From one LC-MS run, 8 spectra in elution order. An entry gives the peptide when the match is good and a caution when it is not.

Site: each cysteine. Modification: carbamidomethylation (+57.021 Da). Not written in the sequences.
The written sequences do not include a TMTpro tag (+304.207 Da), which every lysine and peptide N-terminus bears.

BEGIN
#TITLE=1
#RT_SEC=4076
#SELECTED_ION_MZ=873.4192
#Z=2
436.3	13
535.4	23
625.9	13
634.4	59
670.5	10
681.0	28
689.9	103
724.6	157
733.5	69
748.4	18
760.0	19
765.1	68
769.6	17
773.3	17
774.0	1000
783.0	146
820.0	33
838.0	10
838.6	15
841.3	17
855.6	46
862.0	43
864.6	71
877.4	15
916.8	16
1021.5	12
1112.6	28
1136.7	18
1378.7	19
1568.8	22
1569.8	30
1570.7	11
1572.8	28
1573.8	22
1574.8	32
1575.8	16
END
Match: MVVNEGSDGGQSVY
Reliability: 90%
Mods: only the fixed ones
Labelled peaks:
y11 1112.6
b1 436.3
b2 535.4
b3 634.4
b8 1136.7
b11 1378.7
p-H2O++ 864.6

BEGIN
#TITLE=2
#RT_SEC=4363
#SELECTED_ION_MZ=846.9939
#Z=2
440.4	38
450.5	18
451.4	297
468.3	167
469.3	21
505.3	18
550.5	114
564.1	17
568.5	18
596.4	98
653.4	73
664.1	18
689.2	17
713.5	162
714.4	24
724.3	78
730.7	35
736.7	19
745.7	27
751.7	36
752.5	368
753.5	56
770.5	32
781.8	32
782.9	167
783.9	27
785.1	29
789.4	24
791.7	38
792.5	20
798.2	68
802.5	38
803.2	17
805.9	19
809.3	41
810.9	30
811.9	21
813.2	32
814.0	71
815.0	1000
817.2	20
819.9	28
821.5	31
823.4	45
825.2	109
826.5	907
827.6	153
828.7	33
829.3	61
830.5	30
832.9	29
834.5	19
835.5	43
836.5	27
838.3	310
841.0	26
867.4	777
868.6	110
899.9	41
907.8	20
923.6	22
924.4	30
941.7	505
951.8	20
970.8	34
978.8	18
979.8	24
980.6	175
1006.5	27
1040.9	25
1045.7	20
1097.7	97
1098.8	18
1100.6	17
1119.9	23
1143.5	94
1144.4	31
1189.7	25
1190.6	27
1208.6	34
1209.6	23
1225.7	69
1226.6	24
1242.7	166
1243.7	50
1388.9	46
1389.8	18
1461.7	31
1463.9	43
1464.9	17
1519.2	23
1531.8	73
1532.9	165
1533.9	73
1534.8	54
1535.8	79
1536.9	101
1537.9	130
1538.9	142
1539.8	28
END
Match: YQGVN(deam)LYVK
Reliability: 99%
Mods: deamidation on N5
Labelled peaks:
y1 451.4
y2 550.5
y3 713.5
y4 826.5
y5 941.7
y7 1097.7
b1 468.3
b2 596.4
b3 653.4
b4 752.5
b5 867.4
b6 980.6
b7 1143.5
b8 1242.7
a1 440.4
p-H2O++ 838.3
b1 iso1 469.3
y3 iso1 714.4
b4 iso1 753.5
y4 iso1 827.6
b5 iso1 868.6
y7 iso1 1098.8
b7 iso1 1144.4
b8 iso1 1243.7

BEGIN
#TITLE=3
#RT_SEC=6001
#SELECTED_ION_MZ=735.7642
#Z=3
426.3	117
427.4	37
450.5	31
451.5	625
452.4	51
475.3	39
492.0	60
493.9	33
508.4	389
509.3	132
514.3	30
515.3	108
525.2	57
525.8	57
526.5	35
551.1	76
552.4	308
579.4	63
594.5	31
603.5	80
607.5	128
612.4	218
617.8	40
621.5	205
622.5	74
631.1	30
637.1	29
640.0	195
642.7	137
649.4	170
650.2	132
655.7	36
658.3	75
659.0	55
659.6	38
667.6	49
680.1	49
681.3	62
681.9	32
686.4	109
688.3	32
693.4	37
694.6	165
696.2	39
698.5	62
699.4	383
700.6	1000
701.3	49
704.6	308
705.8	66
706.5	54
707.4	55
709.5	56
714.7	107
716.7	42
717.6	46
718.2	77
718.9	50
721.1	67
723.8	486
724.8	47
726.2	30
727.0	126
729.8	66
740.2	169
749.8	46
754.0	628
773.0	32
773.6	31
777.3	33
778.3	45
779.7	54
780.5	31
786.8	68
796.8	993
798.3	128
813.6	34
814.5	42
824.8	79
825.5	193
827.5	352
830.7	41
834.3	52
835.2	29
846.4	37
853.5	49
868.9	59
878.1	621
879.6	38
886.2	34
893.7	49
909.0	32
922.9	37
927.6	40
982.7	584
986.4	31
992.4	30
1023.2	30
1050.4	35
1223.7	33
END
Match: PLPQLEPQAEVFTK
Reliability: 99%
Mods: only the fixed ones
Labelled peaks:
y1 451.5
y2 552.4
y3 699.4
y4 798.3
y5 927.6
y8 1223.7
b2 515.3
b4 740.2
b5 853.5
b6 982.7
b9++ 640.0
b10++ 704.6
b11++ 754.0
b12++ 827.5
b13++ 878.1
y8-H2O++ 603.5
a5 825.5
b3 or y8++ 612.4
y1 iso1 452.4

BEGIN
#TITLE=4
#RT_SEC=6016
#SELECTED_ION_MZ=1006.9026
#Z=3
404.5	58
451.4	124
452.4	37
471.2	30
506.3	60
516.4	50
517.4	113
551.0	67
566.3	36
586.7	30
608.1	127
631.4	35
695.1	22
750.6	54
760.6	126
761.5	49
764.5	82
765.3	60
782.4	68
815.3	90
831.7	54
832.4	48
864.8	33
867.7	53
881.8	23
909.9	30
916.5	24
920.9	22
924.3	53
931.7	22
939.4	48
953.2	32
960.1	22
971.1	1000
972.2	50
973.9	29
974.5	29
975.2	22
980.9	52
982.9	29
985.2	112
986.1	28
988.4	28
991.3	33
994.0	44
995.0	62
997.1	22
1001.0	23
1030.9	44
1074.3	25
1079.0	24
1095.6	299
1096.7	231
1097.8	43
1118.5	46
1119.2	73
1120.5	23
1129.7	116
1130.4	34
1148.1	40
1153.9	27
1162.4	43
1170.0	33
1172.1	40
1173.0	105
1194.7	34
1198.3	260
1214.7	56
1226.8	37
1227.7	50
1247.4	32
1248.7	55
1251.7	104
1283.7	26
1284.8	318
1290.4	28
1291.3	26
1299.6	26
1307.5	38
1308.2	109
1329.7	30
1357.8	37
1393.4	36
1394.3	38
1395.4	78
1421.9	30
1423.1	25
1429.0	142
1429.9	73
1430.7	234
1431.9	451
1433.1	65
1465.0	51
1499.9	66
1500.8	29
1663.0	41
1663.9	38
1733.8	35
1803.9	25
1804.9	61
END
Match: VINEPTAAALAYGLDKSEDK selected as M+1
Reliability: 80%
Labelled peaks:
y1 451.4
y2 566.3
y4 782.4
y5 1214.7
y5++ 608.1
y8 1499.9
y9 1663.0
y10++ 867.7
y16++ 1129.7
y18++ 1251.7
b2 517.4
b3 631.4
b4 760.6
b10 1284.8
b18++ 1226.8
y4-H2O 764.5
y1 iso1 452.4
b4 iso1 761.5
y8 iso1 1500.8
y9 iso1 1663.9

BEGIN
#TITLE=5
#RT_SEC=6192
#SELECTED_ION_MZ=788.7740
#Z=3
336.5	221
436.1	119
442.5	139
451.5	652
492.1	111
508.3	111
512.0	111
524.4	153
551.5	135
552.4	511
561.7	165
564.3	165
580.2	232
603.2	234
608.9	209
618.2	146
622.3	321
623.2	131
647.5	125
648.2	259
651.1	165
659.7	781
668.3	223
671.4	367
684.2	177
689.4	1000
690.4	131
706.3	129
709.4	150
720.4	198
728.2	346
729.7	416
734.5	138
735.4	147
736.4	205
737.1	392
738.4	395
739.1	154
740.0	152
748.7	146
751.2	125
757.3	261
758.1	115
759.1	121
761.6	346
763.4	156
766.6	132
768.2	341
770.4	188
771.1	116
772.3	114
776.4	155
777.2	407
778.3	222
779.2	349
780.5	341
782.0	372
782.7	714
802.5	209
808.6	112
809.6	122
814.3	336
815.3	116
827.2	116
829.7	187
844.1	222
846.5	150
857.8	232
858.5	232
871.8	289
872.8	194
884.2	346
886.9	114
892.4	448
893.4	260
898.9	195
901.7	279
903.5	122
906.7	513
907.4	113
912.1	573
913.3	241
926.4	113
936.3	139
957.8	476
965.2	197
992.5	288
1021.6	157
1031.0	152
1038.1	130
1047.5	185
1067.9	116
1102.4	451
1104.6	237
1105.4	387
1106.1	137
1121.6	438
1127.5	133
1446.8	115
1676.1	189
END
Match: MILDDGGDLTNLIHTK
Reliability: 99%
Mods: only the fixed ones
Labelled peaks:
y1 451.5
y2 552.4
y3 689.4
y4 802.5
y8++ 622.3
y11++ 737.1
y15++ 965.2
b1 436.1
b5 892.4
b8 1121.6
b8++ 561.7
b10++ 668.3
b12++ 782.0
b13 1676.1
b14++ 907.4
b15++ 957.8
b10-H2O++ 659.7
b13-H2O++ 829.7
p-H2O+++ 782.7
y3 iso1 690.4
b5 iso1 893.4

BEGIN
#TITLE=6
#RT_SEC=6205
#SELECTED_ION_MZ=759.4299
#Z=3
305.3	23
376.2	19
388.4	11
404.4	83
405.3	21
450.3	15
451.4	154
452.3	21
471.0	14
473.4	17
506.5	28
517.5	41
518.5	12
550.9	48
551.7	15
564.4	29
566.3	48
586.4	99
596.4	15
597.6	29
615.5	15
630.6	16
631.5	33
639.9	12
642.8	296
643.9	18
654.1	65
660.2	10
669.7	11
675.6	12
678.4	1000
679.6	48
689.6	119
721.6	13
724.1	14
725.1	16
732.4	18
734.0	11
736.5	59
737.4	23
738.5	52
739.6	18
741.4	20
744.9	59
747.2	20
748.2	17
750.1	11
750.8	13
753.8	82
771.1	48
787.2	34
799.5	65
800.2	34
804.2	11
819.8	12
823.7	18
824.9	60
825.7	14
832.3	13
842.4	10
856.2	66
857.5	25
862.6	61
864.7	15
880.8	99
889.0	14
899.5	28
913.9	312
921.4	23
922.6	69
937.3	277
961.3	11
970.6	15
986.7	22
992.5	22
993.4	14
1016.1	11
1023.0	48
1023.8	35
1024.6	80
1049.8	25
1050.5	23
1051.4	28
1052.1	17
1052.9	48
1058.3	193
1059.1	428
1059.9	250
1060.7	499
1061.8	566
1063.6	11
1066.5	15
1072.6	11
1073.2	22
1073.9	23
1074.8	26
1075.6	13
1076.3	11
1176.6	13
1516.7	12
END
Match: unidentified

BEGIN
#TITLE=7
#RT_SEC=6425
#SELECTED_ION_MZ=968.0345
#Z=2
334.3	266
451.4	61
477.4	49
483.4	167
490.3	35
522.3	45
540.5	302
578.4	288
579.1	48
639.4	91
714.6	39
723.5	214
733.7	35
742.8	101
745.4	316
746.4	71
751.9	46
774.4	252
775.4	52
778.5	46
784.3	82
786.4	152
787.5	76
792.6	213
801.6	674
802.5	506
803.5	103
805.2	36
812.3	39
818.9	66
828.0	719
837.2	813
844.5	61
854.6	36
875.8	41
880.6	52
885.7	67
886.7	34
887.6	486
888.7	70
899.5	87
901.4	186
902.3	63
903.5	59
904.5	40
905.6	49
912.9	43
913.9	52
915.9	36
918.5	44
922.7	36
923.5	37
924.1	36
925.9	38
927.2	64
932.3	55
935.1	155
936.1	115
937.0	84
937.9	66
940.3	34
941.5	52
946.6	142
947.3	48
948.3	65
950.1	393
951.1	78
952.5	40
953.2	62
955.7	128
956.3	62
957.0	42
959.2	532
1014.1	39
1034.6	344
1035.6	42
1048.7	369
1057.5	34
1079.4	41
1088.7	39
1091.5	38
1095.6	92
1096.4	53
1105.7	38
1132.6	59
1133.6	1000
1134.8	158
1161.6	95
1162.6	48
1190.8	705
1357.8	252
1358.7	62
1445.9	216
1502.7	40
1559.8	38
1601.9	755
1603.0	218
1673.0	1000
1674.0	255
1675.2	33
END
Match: ATTPVIM(ox)VGPGTGVAPF
Reliability: 99%
Mods: oxidation on M7
Labelled peaks:
y3 334.3
y5 490.3
y8 745.4
y10 901.4
y11 1048.7
y12 1161.6
y14 1357.8
y16 1559.8
b2 477.4
b3 578.4
b5 774.4
b6 887.6
b7 1034.6
b8 1133.6
b9 1190.8
b12 1445.9
b13 1502.7
b14 1601.9
b15 1673.0
y9-H2O 784.3
p-H2O++ 959.2
b5 iso1 775.4
b6 iso1 888.7
y10 iso1 902.3
b7 iso1 1035.6
b8 iso1 1134.8
y12 iso1 1162.6
y14 iso1 1358.7
b14 iso1 1603.0
b15 iso1 1674.0

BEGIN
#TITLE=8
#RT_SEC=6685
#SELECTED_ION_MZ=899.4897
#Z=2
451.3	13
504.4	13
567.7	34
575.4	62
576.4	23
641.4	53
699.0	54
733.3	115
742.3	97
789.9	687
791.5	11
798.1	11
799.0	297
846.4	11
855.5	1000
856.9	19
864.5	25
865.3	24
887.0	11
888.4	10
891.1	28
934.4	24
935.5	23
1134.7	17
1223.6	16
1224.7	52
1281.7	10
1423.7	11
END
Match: AGAAPYVQAFDSLLA
Reliability: 60%
Labelled peaks:
y8 864.5
b3 504.4
b4 575.4
b7 934.4
y8-H2O 846.4
b4 iso1 576.4

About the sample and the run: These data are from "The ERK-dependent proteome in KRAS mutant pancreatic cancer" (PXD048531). The sample material stems from Homo sapiens. Recorded for this sample: material: cultured cells; health: pancreatic ductal adenocarcinoma (KRAS mutant); extract: total peptides (global proteome); multiplexed conditions: SCH772984 1 uM vs vehicle (DMSO), 1 h and 24 h; fraction: 8. The sample was digested using trypsin. Instrument: Orbitrap Fusion Lumos, CID. Fragment tolerance: 0.5 m/z.